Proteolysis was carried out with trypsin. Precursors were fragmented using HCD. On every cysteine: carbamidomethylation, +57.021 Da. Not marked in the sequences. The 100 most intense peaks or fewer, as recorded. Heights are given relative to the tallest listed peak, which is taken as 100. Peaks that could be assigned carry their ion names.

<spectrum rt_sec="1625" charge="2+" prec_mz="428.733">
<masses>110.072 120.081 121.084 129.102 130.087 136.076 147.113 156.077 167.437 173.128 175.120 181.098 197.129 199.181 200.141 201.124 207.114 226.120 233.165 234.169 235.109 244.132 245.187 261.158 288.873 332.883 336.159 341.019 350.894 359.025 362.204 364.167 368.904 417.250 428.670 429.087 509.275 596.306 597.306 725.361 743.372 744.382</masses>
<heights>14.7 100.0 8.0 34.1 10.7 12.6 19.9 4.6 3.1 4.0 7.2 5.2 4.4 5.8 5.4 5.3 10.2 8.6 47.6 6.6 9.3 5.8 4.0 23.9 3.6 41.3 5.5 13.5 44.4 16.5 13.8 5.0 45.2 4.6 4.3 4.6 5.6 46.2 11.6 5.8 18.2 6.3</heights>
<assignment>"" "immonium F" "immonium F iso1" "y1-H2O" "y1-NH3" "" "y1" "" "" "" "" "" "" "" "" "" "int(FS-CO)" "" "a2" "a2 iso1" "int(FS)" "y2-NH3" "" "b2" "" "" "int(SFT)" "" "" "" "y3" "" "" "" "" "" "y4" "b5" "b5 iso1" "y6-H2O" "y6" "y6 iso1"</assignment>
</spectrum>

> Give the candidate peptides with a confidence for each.
LFSFTNK, high

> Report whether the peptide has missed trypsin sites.
No missed sites.

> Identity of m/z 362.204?
At m/z 362.204: y3, corresponding to the last 3 residues (TNK), charge 1+.

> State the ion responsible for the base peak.
The signal at m/z 120.081 is annotated immonium F: the immonium ion of phenylalanine.